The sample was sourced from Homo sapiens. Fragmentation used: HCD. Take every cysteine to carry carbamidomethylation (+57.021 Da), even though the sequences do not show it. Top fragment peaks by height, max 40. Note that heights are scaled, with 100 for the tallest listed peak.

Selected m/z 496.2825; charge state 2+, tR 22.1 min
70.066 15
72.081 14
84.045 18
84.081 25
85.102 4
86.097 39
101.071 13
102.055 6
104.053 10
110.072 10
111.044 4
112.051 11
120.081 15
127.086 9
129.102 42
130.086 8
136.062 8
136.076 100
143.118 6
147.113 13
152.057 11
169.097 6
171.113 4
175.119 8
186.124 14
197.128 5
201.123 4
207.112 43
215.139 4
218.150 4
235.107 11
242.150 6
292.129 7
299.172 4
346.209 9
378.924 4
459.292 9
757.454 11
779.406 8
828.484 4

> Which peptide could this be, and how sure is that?
YAGLQLGAAK
Chance of being right: 99%

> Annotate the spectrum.
147.113 -> y1 +K, 218.150 -> y2 +A, 346.209 -> y4 +GA, 459.292 -> y5 +L, 757.454 -> y8 +GLQ, 235.107 -> b2 +YA, 292.129 -> b3 +G, 129.102 -> y1-18, 130.086 -> y1-17, 201.123 -> y2-17, 207.112 -> a2, 143.118 -> int GL-28, 171.113 -> int GL, 242.150 -> int LQ, 299.172 -> int GLQ, 84.045 -> imm. Q-17, 84.081 -> imm. K-17, 86.097 -> imm. L/I, 101.071 -> imm. Q, 136.076 -> imm. Y

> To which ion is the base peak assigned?
The peak at m/z 136.076 is assigned to imm. Y, which represents the immonium ion of tyrosine.

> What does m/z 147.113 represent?
The peak at m/z 147.113 belongs to y1, i.e. the last residue (K), charge 1+.